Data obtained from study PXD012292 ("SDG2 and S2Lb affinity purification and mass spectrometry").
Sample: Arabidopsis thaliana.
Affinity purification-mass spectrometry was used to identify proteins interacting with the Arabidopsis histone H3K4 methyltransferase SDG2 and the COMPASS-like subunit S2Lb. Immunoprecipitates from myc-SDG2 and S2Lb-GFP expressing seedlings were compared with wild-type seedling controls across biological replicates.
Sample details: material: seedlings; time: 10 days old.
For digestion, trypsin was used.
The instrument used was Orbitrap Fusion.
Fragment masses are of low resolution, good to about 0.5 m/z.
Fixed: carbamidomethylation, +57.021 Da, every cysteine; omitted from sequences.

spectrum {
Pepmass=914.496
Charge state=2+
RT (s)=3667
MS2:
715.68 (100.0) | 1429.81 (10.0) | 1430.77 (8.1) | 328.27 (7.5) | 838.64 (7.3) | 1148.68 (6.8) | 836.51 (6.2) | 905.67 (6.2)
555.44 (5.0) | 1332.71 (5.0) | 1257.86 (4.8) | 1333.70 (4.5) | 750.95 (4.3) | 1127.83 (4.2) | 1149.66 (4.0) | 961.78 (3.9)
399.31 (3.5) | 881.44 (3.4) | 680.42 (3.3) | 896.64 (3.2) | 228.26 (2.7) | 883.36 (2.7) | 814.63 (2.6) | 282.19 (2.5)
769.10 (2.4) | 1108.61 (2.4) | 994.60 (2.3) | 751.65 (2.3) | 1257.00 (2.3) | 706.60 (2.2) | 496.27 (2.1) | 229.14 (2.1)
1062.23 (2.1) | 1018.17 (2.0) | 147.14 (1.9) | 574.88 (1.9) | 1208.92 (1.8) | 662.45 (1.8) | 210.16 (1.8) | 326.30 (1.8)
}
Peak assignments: {"y1+ +K": 147.14, "y5+": 555.44, "y8+ +PPS": 836.51, "y11+ +PQS": 1148.68, "y13+ +PS": 1332.71, "y14+ +P": 1429.81, "y14++": 715.68, "y15++ +A": 750.95, "b2+ +LD": 229.14, "b3+ +V": 328.27, "b4+ +A": 399.31, "b5+ +P": 496.27, "b7+ +PS": 680.42, "y14-H2O++": 706.60, "b7-H2O+": 662.45, "y11+ 13C": 1149.66, "y13+ 13C": 1333.70, "y14+ 13C": 1430.77}
Top hit: LDVAPPSPQSPPSPPTLK
How sure: 99%
Alternatives: none found
Formula: C83H134N20O26 | Calculated monoisotopic mass: 1826.9778 Da | Explained intensity: 73% | Bonds covered: 8 of 17 | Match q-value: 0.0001 | Order taken from the database: L1-D2, P6-S7, P8-S10, P11-S13, P14-L17